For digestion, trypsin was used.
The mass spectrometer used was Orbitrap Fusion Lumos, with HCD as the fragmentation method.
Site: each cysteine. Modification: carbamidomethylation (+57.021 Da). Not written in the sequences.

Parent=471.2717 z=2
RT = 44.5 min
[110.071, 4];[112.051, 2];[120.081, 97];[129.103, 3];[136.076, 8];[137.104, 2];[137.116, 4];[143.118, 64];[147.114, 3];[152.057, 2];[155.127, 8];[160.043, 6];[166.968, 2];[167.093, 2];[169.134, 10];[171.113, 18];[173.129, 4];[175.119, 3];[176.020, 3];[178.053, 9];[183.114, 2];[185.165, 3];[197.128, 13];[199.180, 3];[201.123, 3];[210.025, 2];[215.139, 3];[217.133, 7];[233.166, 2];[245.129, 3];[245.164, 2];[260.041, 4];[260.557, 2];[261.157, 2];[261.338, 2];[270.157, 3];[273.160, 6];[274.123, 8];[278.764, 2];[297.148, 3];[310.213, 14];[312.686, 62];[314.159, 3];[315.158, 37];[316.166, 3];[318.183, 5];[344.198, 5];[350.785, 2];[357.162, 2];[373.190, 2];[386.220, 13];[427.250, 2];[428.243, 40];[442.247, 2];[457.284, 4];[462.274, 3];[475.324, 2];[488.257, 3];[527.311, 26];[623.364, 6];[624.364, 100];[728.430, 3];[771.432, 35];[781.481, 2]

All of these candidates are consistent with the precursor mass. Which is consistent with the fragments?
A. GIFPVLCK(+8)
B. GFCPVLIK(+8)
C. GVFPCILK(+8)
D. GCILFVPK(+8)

(A)

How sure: very high, 99%
Peak identities:
mz,ion
624.364,y5
120.081,F immonium
143.118,a2
312.686,y5++
428.243,y3
315.158,y2
771.432,y6
527.311,y4
171.113,b2
310.213,int. PVL
386.220,y6++
197.128,int. PV
169.134,int. PV-CO
274.123,int. LC
155.127,y1
217.133,int. FP-CO
344.198,int. FPV
318.183,b3
137.116,y1-H2O
457.284,int. IFPV
245.129,int. FP
297.148,y2-H2O
373.190,int. VLC